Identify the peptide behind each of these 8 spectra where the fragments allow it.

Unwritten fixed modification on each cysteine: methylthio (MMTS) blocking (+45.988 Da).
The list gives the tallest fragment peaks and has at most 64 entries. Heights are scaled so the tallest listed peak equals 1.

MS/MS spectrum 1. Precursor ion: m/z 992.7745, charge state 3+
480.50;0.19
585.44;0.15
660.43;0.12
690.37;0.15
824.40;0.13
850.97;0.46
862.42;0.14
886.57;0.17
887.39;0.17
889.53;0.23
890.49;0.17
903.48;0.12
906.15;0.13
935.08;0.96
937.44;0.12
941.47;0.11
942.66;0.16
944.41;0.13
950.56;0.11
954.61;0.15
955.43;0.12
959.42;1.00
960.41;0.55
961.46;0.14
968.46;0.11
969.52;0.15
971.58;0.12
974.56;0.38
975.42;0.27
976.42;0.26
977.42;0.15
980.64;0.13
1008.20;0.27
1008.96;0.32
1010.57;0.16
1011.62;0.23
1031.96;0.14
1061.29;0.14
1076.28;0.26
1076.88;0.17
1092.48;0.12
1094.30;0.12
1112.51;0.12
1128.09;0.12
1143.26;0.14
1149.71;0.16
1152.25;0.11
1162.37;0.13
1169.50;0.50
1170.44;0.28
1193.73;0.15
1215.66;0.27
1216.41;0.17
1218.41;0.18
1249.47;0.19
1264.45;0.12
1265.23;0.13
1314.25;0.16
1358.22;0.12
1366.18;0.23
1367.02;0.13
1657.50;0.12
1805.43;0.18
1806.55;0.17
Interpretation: AYIESLM[+15.9949]YNYNYDCPLPATYPWPK picked at isotope +2
Confidence: very likely
PTMs: oxidation on M7
Monoisotopic mass: 2973.3064 Da
Backbone bonds with an ion: 12 of 23
Protein match: Malic enzyme (BEMITA_LOCUS8305, A0A9P0C904)
Order not shown by the fragments: A1-I3, S5-L6, Y8-N9, N11-C14, P15-L16, Y20-W22, P23-K24
Fragment assignments: y8 = 959.42, y8+i = 960.41, y10 = 1169.50, y10+i = 1170.44, b16^2 = 1008.20, b20-18^2 = 1215.66, y17^2 = 1076.28, b22^2 = 1366.18, y20^2 = 1249.47, b14 = 1805.43, b14+i = 1806.55, y18^2 = 1149.71, y21^2 = 1314.25, y5 = 690.37, y10^2 = 585.44, b19^2 = 1143.26, y7 = 862.42, b7 = 824.40, b18^2 = 1092.48, b14^2 = 903.48, b10 = 1264.45, y15^2 = 937.44, y8-18 = 941.47

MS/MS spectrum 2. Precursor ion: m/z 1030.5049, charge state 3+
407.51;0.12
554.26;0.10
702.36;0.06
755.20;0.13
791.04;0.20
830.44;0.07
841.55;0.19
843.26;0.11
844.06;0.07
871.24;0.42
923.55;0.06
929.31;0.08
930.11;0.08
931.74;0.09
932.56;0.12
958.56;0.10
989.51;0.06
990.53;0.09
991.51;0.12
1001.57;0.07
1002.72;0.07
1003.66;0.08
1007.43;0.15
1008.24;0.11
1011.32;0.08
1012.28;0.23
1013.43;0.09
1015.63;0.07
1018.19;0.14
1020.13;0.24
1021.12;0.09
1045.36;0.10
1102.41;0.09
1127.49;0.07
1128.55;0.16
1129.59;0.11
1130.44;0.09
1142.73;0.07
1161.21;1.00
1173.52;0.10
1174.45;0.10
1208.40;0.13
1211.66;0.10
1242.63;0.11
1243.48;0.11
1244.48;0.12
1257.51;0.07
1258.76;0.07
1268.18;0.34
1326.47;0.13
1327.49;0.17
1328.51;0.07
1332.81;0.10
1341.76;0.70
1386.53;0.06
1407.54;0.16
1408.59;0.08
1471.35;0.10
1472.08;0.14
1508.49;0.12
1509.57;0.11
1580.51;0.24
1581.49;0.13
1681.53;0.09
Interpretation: KLIDEICQIAAYTPSSTYSQYIM[+15.9949]PYK picked at isotope +1
Confidence: near certain
PTMs: oxidation on M23
Monoisotopic mass: 3087.4643 Da
Backbone bonds with an ion: 12 of 25
Protein match: Maternal protein exuperantia (BEMITA_LOCUS10617, A0A9P0AJI7)
Order not shown by the fragments: K1-Q8, P14-T17, S19-Q20, P24-K26
Fragment assignments: b23^2 = 1341.76, b22^2 = 1268.18, y13 = 1580.51, y13^2 = 791.04, y14^2 = 841.55, b12 = 1407.54, y9 = 1208.40, y13+i = 1581.49, b13^2 = 755.20, b11 = 1244.48, b13 = 1508.49, b13+i = 1509.57, b7-18 = 843.26, y4 = 554.26, b10 = 1173.52, b21^2 = 1211.66, y8 = 1045.36, y16^2 or y7 = 958.56, b9 = 1102.41, y14 = 1681.53, b12+i = 1408.59, y6 = 830.44, b8 = 989.51

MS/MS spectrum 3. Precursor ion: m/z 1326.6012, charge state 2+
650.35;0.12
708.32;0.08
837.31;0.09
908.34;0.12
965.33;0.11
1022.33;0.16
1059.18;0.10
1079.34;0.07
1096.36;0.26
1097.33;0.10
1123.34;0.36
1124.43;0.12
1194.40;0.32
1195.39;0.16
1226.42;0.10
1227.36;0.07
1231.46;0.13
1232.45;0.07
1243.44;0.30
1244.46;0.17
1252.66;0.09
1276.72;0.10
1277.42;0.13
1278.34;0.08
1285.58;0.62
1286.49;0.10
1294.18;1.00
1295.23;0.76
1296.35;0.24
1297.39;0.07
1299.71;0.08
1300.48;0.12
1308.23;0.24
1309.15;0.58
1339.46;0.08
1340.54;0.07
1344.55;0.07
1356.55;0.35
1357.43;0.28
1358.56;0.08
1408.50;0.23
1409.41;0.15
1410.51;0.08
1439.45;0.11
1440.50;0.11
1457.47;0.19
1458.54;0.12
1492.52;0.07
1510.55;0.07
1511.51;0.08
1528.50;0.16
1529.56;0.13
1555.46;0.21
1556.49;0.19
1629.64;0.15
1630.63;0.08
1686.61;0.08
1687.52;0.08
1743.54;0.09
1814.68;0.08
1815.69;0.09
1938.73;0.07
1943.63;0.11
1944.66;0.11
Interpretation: GHLDNISNNMFLTATNAENGEM[+15.9949]NK picked at isotope +1
Confidence: very likely
PTMs: oxidation on M22
Monoisotopic mass: 2650.1752 Da
Backbone bonds with an ion: 11 of 23
Order not shown by the fragments: G1-I6, S7-N9, N19-K24
Fragment assignments: y10 = 1123.34, b12 = 1356.55, y11 = 1194.40, b11 = 1243.44, b12+i = 1357.43, b10 = 1096.36, y13 = 1408.50, y14 = 1555.46, b13 = 1457.47, y14+i = 1556.49, b11+i = 1244.46, y9 = 1022.33, b14 = 1528.50, y11+i = 1195.39, b15 = 1629.64, y13+i = 1409.41, y12-18 = 1277.42, b14+i = 1529.56, b6 = 650.35, b13+i = 1458.54, y10+i = 1124.43, y8 = 908.34, b9 = 965.33, b18+i = 1944.66, b18 = 1943.63, b11-17 = 1226.42, b10+i = 1097.33, b17+i = 1815.69, y7 = 837.31, y15+i = 1687.52, b14-17 = 1511.51, b15+i = 1630.63, b17 = 1814.68, y6 = 708.32, y15 = 1686.61, y12-18+i = 1278.34, b12-17 = 1339.46, b12-17+i = 1340.54, b10-17 = 1079.34, b11-17+i = 1227.36, b14-18 = 1510.55

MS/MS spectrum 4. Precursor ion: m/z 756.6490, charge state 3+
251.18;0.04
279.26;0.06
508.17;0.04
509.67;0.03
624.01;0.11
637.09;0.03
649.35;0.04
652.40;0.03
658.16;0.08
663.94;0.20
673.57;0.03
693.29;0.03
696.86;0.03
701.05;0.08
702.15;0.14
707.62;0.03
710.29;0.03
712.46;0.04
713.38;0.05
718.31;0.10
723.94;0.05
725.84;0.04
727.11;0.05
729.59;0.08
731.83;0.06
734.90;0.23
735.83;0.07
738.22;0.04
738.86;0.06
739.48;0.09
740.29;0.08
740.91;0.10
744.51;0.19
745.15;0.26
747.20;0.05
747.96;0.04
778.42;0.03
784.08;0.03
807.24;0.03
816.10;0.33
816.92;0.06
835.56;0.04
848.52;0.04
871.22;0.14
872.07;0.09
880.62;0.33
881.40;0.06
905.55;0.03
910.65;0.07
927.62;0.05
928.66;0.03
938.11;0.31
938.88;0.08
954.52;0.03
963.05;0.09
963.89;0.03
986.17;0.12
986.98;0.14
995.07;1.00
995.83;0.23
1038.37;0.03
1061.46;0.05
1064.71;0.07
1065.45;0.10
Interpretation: CENDENNGVAHFLEHM[+15.9949]AFK picked at isotope +1
Confidence: very likely
Also possible: CENDENN[+0.9840]GVAHFLEHM[+15.9949]AFK (long shot)
The extra dalton could be deamidation or an isotope peak.
PTMs: oxidation on M16
Monoisotopic mass: 2265.9242 Da
Backbone bonds with an ion: 10 of 18
Protein match: Mitochondrial-processing peptidase subunit beta (BEMITA_LOCUS2702, A0A9P0C9D3)
Order not shown by the fragments: C1-E2, A10-H11, F12-L13, H15-K19
Fragment assignments, assuming the first: y17^2 = 995.07, y15^2 = 880.62, y14^2 = 816.10, y16^2 = 938.11, b13^2 = 745.15, y17^3 = 663.94, y12^2 = 702.15, y17-18^2 = 986.17, y10^2 = 624.01, b4 = 508.17, y5 = 649.35, y11^2 = 673.57, y6 = 778.42, y8 = 1038.37, b5 = 637.09

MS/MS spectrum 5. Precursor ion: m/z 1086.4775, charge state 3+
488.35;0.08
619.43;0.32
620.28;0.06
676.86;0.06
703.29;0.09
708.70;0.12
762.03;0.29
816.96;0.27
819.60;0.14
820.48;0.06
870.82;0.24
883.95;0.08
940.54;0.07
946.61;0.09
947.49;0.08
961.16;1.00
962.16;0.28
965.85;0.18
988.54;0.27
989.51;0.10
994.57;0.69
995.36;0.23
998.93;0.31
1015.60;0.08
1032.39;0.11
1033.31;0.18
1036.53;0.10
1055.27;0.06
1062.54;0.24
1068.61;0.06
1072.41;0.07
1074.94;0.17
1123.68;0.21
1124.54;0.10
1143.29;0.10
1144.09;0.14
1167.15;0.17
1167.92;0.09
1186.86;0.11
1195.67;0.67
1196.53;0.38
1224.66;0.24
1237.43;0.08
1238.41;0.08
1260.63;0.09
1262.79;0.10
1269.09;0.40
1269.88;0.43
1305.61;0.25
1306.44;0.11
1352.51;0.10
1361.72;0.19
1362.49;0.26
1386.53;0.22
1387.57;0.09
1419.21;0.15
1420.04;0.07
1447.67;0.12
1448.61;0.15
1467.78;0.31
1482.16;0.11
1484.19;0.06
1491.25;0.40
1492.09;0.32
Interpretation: YLSGN[+0.9840]GQFGSSYTQEDGIDFKEETDAAGNR
Confidence: very likely
PTMs: deamidation on N5
Monoisotopic mass: 3256.4069 Da
Precursor error: +1.2 ppm
Backbone bonds with an ion: 12 of 29
Protein match: Cuticular protein (BEMITA_LOCUS6407, A0A9P0AA64)
Order not shown by the fragments: Y1-L2, S3-G4, G6-Q7, S11-Y12, T13-Q14, D16-I18, F20-R30
Fragment assignments: y28^3 = 994.57, y22^2 = 1195.67, y23^2 = 1269.09, y28^2 or b14 = 1491.25, y11^2 = 619.43, y18^2 = 998.93, y20^2 = 1123.68, y25^2 = 1361.72, y21^2 = 1167.15, y26^2 = 1419.21, y15^2 = 819.60, y27^2 or b27-18^2 = 1447.67, y12 = 1352.51, y26^3 = 946.61, y11 = 1237.43, y16^2 = 883.95, y10-18 = 1072.41, y12^2 = 676.86

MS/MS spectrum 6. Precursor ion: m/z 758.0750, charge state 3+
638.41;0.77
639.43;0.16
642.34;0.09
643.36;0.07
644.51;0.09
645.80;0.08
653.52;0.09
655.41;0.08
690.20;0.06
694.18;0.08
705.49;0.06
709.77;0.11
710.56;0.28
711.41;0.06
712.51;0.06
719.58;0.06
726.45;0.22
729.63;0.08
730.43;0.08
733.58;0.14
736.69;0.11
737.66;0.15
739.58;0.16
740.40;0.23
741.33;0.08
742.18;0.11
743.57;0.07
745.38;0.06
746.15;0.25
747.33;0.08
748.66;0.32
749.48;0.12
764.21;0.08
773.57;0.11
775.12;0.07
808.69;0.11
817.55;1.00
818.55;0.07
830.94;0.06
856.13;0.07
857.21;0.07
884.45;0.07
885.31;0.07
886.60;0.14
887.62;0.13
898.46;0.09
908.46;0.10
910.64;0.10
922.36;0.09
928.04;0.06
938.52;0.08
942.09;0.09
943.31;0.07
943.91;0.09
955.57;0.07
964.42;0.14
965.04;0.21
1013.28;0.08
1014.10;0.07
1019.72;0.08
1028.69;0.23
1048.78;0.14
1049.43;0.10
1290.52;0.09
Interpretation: DVEPITAPIFSYSNVPGPLVR picked at isotope +1
Confidence: very likely
PTMs: none
Monoisotopic mass: 2270.1947 Da
Backbone bonds with an ion: 6 of 20
Protein match: Cuticular protein (BEMITA_LOCUS8663, A0A9P0ACT1)
Order not shown by the fragments: D1-T6, P8-Y12, S13-N14, P16-V20
Fragment assignments: b15^2 = 817.55, y6 = 638.41, b7 = 726.45, y6+i = 639.43, y7 = 737.66, y14^2 = 773.57, b20^2 = 1049.43, y9 = 938.52, b6 = 655.41, y7-18 = 719.58

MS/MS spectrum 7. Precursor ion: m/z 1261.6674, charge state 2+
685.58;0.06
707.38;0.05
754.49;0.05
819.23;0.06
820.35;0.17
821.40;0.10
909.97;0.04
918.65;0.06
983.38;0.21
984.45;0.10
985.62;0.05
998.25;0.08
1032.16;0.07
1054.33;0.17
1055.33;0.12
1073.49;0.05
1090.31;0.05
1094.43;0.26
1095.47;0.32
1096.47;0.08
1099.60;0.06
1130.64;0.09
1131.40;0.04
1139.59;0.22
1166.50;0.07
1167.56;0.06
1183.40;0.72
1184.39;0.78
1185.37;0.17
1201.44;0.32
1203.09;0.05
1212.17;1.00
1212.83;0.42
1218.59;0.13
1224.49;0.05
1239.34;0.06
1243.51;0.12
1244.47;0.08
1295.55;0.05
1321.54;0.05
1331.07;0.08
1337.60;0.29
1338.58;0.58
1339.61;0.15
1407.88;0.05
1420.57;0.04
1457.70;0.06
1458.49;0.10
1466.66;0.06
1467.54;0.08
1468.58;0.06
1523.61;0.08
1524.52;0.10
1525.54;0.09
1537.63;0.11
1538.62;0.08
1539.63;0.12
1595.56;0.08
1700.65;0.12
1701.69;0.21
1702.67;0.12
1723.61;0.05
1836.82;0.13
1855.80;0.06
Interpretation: HIGDLGNIYAEPSGVAQ[+0.9840]INIVDPK picked at isotope +1
Confidence: toss-up
Also possible: HIGDLGN[+0.9840]IYAEPSGVAQINIVDPK picked at isotope +1 (long shot); HIGDLGNIYAEPSGVAQIN[+0.9840]IVDPK picked at isotope +1 (long shot)
Protein match: Superoxide dismutase [Cu-Zn] (BEMITA_LOCUS12820, A0A9P0ALV4)
Fragment assignments, assuming the first: b11 = 1183.40, y13 = 1338.58, b22^2 = 1139.59, y16 = 1701.69, b9 = 983.38, b10 = 1054.33, b8 = 820.35, y13+i = 1339.61, b18 = 1836.82, y16+i = 1702.67, b10+i = 1055.33, b9+i = 984.45, b8+i = 821.40, y14 = 1467.54, b15 = 1523.61, b11-17 = 1166.50, b11-17+i = 1167.56, y14+i = 1468.58, b17 = 1723.61, y13-17 = 1321.54, b7 = 707.38, y12-17 = 1224.49

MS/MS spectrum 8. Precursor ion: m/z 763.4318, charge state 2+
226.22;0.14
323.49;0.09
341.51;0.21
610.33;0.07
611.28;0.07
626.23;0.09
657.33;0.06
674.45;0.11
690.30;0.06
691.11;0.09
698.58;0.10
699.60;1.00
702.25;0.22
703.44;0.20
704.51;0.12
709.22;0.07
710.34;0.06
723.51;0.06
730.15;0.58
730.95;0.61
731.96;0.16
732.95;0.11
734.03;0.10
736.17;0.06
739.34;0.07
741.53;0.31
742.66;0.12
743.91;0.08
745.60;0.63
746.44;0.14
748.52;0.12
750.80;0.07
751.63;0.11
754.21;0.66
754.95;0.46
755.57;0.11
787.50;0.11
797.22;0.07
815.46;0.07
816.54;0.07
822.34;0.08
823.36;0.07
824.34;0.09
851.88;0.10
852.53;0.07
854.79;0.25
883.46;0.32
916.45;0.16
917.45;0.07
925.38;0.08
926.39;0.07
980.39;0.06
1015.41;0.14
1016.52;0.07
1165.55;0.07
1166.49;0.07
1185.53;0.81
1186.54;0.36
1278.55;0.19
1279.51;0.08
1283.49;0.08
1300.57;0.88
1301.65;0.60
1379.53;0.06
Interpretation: KPN[+0.9840]GIVEIQNAITK
Confidence: near certain
PTMs: deamidation on N3
Monoisotopic mass: 1524.8512 Da
Precursor error: -1.4 ppm
Backbone bonds with an ion: 10 of 13
Protein match: Glutamine synthetase (BEMITA_LOCUS6717, A0A7S5HG41)
Order not shown by the fragments: G4-I5, N10-A11, T13-K14
Fragment assignments: y13^2 = 699.60, y12 = 1300.57, y11 = 1185.53, prec-18^2 = 754.21, y12+i = 1301.65, y11+i = 1186.54, b12 = 1278.55, y8 = 916.45, y9 = 1015.41, b2 = 226.22, y6 = 674.45, y7 = 787.50, a8 = 824.34, y12-17 = 1283.49, b12+i = 1279.51, b6 = 610.33, y8+i = 917.45, y9+i = 1016.52, b7 = 739.34, b11 = 1165.55, b8 = 852.53, y6-17 = 657.33, b9 = 980.39

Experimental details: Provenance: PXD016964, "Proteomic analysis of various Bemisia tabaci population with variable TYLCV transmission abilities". Organism(s): Bemisia tabaci. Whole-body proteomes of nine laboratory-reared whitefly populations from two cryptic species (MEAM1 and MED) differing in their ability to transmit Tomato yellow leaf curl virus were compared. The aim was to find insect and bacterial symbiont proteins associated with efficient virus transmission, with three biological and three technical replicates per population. The sample: material: whole adult insects; medium: cotton seedlings. The proteins underwent trypsin digestion. Measurements were performed with LTQ Orbitrap Velos as the instrument. Fragments were measured at unit resolution, so match them within 0.5 m/z.